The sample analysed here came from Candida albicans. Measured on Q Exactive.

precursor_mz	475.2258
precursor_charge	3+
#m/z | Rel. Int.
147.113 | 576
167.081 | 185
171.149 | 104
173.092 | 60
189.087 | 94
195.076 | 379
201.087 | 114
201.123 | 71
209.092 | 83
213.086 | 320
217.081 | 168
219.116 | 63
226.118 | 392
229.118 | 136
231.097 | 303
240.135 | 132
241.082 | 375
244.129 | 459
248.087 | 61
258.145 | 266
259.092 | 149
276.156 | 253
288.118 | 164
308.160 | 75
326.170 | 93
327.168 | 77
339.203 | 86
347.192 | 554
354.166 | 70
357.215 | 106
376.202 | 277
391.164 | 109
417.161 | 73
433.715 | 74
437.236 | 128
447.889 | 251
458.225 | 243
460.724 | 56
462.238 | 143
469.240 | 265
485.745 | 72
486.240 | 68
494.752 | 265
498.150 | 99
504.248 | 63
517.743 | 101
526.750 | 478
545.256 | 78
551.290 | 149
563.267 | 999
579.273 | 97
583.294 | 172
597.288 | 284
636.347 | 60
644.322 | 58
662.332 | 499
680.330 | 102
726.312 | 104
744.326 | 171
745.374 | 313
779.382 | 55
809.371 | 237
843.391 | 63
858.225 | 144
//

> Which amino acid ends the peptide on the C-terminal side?
Lysine, i.e. K.

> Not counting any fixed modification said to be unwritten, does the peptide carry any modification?
Yes. To be listed: oxidation on M6.

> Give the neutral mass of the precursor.
From (m/z − 1.00728) × 3 we get 1422.656 Da.

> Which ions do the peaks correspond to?
147.11: y1 +K; 276.16: y2 +E; 347.19: y3 +A; 563.27: y5 +SE; 662.33: y6 +V; 809.37: y7 +M[+15.9949]; 469.24: y8++ +K; 526.75: y9++ +D; 583.29: y10++ +I; 259.09: b2 +EE; 258.15: y2-H2O; 458.23: y4-H2O; 545.26: y5-H2O; 644.32: y6-H2O; 745.37: y7-CH4SO; 437.24: y8-CH4SO++; 460.72: y8-NH3++; 494.75: y9-CH4SO++; 517.74: y9-H2O++; 551.29: y10-CH4SO++; 241.08: b2-H2O; 354.17: b3-H2O; 597.29: b5-H2O; 744.33: b6-H2O; 843.39: b7-H2O; 231.10: a2; 173.09: EA-CO internal; 189.09: SE-CO internal; 201.09: EA internal; 201.12: ID-CO internal; 217.08: SE internal; 229.12: ID internal; 244.13: DK internal; 288.12: SEA internal; 357.22: IDK internal; 391.16: DKM[+15.9949] internal; 417.16: SEAE internal; 462.24: KM[+15.9949]VS internal; 504.25: IDKM[+15.9949] internal

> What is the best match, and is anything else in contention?
EEIDKM[+15.9949]VSEAEK (very strong, 99%)

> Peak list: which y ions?
y1, y2, y3, y5, y6, y7, y8, y9 and y10.

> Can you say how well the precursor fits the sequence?
Using the theoretical m/z of 475.2256, one obtains an error of +0.5 ppm.